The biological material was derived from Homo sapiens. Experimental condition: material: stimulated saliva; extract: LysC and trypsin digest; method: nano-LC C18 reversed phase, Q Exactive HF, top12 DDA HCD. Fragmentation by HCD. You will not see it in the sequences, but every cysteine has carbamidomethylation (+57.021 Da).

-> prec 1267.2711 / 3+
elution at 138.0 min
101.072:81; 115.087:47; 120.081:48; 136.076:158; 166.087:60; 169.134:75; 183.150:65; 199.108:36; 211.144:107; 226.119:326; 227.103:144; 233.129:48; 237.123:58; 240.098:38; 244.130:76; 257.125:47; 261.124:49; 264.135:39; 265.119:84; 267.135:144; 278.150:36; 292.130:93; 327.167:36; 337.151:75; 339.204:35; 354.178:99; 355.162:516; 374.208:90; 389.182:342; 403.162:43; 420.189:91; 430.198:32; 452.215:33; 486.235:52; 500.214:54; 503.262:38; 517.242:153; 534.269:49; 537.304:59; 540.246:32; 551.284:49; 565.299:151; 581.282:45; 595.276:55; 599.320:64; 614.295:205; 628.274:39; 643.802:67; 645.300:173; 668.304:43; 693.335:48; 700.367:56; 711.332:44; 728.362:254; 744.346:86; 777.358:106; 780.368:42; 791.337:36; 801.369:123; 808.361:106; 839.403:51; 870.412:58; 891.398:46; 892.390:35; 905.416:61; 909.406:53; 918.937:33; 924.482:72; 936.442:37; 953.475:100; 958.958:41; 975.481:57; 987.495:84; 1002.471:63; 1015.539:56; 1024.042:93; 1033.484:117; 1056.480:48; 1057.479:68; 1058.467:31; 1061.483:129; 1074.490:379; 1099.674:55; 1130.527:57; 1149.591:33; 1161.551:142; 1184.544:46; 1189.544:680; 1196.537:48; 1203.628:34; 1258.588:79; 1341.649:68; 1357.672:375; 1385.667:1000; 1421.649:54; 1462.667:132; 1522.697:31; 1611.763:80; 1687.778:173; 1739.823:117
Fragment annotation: imm Q at 101.072, imm F at 120.081, imm Y at 136.076, y1 at 166.087, y2 at 267.135, PEQ-H2O internal at 337.151, QPL internal at 339.204, QPQ internal at 354.178, PEQ internal at 355.162, PLY internal at 374.208, PYQ internal at 389.182, QYQ internal at 420.189, y3 at 430.198, PEQP internal at 452.215, PYQP internal at 486.235, QPYQ internal at 517.242, y4-H2O at 540.246, PVPEQ internal at 551.284, PEQPL internal at 565.299, b5 at 581.282, b10(2+) at 595.276, PLYPQ internal at 599.320, PQPYQ internal at 614.295, b11(2+) at 643.802, PQYQQ internal at 645.300, y5-H2O at 668.304, b12(2+) at 693.335, PEQPLY internal at 728.362, b6 at 744.346, PYQPQY internal at 777.358, b7 at 801.369, PQYQQY internal at 808.361, b15(2+) at 870.412, b16(2+) at 918.937, b17(2+) at 975.481, a9 at 1033.484, y8-H2O at 1056.480, b9 at 1061.483, y8 at 1074.490, a10 at 1161.551, y9-H2O at 1184.544, b10 at 1189.544, a12 at 1357.672, b12 at 1385.667, y11 at 1462.667, b14 at 1611.763, y13 at 1687.778, b15 at 1739.823
Top hit: RFGYGYGPYQPVPEQPLYPQPYQPQYQQYTF 0.99
PTMs: none
Elemental formula: C183H243N41O49
Precursor mass error: +3.5 ppm
Matched intensity: 69%
Protein's organism: Homo sapiens
Observed mass: 3798.791 Da
Order not shown by the fragments: R1-G5, P8-Y9, P13-E14, P19-Q20, P21-Q23, P24-Q28